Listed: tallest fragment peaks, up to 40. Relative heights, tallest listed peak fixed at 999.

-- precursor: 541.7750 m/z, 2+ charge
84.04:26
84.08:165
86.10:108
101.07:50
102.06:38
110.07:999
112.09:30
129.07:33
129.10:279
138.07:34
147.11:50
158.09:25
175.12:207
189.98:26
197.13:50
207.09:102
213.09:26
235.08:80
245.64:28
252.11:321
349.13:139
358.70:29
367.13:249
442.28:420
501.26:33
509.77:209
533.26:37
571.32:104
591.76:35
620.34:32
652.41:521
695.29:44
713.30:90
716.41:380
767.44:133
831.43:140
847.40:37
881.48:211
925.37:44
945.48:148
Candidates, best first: {"HNDPVVM(ox)VR": "99%"}
Calculated mass: 1081.5339 Da
Share of listed intensity explained: 69%
Cleavages seen: 4 of 8
Neutral mass: 1081.535 Da
Order not shown by the fragments: P4-V8
Marked peaks:
175.12: y1
716.41: y6
358.70: y6++
831.43: y7
945.48: y8
252.11: b2
367.13: b3
158.09: y1-NH3
652.41: y6-CH4SO
767.44: y7-CH4SO
881.48: y8-CH4SO
235.08: b2-NH3
349.13: b3-H2O
509.77: precursor-CH4SO++
533.26: precursor-NH3++
197.13: PV internal
213.09: DP internal
110.07: Imm-H
112.09: Imm-R-NH3

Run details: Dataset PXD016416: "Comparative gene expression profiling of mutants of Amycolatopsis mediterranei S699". Derived from Amycolatopsis mediterranei S699. The sample: material: cells. Digestion enzyme: trypsin. The data come from Q Exactive.